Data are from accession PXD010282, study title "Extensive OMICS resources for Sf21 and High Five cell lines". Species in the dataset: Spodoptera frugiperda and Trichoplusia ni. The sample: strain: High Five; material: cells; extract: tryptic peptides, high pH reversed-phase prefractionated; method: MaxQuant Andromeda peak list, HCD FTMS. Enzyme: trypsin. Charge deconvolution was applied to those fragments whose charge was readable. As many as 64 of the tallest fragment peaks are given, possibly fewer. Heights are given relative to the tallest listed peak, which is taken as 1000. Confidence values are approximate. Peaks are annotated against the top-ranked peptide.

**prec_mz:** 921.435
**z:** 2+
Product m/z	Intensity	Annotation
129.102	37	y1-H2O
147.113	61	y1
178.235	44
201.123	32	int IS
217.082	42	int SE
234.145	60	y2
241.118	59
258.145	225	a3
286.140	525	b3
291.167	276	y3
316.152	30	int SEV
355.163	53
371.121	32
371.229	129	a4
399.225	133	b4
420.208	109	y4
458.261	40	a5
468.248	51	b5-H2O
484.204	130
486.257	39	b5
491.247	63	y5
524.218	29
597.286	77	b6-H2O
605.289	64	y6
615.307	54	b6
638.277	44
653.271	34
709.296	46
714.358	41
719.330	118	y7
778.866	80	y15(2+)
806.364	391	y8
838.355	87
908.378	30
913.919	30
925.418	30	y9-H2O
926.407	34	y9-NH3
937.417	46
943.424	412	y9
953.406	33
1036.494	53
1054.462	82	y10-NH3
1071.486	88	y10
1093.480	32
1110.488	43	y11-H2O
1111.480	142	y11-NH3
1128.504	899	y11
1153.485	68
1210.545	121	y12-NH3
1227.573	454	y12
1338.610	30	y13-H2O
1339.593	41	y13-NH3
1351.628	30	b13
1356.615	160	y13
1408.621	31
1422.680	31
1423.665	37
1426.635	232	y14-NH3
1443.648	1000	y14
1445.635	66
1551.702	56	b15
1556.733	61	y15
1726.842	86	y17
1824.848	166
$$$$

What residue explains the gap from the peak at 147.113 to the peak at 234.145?
gap=87.032; residue=serine (S); residue mass=87.032

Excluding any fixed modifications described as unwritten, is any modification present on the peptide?
Yes. On the peptide: deamidation on N1.

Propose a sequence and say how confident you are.
N(deam)GLISEVGQHSNNAEGSK
Confidence in the match: firm

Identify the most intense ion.
mz=1443.648; ion=y14; description=the last 14 residues (SEVGQHSNNAEGSK), charge 1+

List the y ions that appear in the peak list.
y1, y2, y3, y4, y5, y6, y7, y8, y9, y10, y11, y12, y13, y14, y15 and y17.

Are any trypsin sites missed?
No missed sites.

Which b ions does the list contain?
b3, b4, b5, b6, b13 and b15.